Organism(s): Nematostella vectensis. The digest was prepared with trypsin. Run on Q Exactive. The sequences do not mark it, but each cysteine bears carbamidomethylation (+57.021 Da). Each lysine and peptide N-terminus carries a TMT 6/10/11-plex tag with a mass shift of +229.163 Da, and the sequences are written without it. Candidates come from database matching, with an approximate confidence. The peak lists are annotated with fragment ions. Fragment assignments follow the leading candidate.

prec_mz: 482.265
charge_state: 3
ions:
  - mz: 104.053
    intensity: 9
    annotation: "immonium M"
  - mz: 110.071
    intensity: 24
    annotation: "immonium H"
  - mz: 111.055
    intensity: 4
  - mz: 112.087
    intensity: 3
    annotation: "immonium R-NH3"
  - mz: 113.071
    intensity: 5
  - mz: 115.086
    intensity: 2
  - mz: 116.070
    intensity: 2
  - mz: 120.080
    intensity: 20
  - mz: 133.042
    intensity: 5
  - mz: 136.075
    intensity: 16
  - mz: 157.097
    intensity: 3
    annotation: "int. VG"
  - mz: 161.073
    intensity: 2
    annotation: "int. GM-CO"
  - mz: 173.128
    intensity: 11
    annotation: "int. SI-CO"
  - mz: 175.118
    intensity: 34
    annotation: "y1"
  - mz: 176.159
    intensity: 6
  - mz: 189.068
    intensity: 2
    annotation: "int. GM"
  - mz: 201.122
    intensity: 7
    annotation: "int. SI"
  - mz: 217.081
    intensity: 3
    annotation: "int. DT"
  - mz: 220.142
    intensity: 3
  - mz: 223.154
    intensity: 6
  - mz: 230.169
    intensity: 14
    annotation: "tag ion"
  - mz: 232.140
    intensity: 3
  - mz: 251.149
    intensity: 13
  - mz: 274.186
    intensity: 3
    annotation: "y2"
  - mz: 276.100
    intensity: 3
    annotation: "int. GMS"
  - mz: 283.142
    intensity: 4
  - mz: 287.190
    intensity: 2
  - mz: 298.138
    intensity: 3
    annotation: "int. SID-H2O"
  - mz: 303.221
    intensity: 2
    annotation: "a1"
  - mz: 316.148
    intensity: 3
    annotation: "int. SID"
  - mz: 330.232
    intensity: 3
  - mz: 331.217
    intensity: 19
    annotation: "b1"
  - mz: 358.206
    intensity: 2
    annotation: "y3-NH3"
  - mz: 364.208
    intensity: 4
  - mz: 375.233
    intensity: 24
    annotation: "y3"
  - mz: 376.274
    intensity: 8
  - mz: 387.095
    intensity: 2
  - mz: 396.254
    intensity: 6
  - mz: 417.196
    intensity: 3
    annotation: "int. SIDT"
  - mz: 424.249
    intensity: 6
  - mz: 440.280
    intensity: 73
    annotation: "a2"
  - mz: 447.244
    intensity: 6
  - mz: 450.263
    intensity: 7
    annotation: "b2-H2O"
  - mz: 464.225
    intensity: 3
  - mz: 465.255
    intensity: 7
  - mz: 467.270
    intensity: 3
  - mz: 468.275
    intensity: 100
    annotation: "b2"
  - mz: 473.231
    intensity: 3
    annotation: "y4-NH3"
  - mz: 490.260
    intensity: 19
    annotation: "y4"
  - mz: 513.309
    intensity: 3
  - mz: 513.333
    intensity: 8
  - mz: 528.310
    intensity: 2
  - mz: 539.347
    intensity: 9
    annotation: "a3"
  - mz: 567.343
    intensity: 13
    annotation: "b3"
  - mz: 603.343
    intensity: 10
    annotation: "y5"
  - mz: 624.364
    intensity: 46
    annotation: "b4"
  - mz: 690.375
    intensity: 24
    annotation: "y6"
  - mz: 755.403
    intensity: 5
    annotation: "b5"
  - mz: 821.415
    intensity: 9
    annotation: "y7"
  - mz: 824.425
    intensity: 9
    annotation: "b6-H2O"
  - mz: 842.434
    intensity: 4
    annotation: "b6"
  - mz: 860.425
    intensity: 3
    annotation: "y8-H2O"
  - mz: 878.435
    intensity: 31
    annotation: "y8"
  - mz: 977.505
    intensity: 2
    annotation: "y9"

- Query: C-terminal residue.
  Arginine [R].

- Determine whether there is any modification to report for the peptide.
  No, none.

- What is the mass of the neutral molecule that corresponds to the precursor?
  It is 1443.773 Da, since (m/z − 1.00728) × 3 gives that value.

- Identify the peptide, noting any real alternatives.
  THVGMSIDTVR
Match confidence: high

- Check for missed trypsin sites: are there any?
  There are none.

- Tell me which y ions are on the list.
  y1, y2, y3, y4, y5, y6, y7, y8 and y9.

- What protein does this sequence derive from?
  10-formyltetrahydrofolate dehydrogenase (NEMVEDRAFT_v1g200699, A7RQR3), residues 493 to 503.